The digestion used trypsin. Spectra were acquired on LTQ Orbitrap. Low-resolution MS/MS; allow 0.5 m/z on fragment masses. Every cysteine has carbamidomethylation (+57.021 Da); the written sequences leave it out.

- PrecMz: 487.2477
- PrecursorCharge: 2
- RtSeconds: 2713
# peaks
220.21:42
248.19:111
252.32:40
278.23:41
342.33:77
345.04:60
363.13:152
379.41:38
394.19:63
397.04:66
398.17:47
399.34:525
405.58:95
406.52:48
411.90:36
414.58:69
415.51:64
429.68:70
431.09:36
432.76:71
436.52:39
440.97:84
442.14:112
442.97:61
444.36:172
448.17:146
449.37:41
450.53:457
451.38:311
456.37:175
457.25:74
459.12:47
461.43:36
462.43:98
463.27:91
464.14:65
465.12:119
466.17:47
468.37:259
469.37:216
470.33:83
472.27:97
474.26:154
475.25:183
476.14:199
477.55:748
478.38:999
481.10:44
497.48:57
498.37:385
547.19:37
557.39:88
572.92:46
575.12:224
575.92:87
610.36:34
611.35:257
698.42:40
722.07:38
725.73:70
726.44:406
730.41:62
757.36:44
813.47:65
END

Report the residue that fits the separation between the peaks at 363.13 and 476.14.
The residue matching the gap of 113.01 is leucine or isoleucine (L/I), residue mass 113.08.

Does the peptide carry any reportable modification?
Yes. Modification list: a heavy SILAC label on R8.

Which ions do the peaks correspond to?
y2 +AR(+6) = 252.32, y3 +F = 399.34, y4 +V = 498.37, y5 +I = 611.35, y6 +D = 726.44, y7 +S = 813.47, b2 +CS = 248.19, b3 +D = 363.13, b4 +I = 476.14, b5 +V = 575.12, b3-H2O = 345.04, b5-H2O = 557.39, a2 = 220.21, precursor-H2O²⁺ = 478.38

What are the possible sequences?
{"CSDIVFAR(+6)": "near certain, 99%"}

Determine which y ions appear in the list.
y2, y3, y4, y5, y6 and y7.

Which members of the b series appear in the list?
b2, b3, b4 and b5.

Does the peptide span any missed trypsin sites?
None present.

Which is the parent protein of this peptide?
Programmed cell death 6-interacting protein (Pdcd6ip, Q9WU78), residues 691 to 698.